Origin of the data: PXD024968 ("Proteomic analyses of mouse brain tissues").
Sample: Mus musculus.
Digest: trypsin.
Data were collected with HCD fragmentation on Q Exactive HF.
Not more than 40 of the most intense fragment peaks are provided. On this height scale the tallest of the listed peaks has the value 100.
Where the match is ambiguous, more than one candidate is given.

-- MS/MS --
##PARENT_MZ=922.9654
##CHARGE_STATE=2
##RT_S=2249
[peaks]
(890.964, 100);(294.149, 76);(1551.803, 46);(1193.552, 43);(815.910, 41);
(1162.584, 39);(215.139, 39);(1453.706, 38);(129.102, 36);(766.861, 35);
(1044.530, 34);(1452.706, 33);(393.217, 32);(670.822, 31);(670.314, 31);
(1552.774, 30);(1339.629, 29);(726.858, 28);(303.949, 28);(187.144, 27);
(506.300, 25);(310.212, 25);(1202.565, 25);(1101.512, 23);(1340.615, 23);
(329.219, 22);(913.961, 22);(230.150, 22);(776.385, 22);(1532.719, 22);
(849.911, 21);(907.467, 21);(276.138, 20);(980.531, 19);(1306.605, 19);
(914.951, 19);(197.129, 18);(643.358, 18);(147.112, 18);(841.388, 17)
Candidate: ITIENTEHYTHLVM[+15.9949]K
Conf.: firm
Elemental formula: C81H129N21O26S
Explained intensity: 72%
Bond coverage: 9 of 14
Protein match: Titin (Ttn, A2ASS6)
Species: Mus musculus
Order taken from the database: I1-T2, I3-E7
Explained peaks: 147.112 is y1 | 294.149 is y2 | 393.217 is y3 | 506.300 is y4 | 643.358 is y5 | 907.467 is y7 | 1044.530 is y8 | 215.139 is b2 | 1101.512 is b9 | 1202.565 is b10 | 1339.629 is b11 | 670.314 is b11++ | 1452.706 is b12 | 726.858 is b12++ | 776.385 is b13++ | 849.911 is b14++ | 129.102 is y1-H2O | 230.150 is y2-CH4SO | 276.138 is y2-H2O | 329.219 is y3-CH4SO | 980.531 is y8-CH4SO | 1453.706 is y12-CH4SO | 197.129 is b2-H2O | 310.212 is b3-H2O | 841.388 is b14-NH3++ | 187.144 is a2 | 890.964 is precursor-CH4SO++ | 913.961 is precursor-H2O++ | 670.822 is b11++ M+1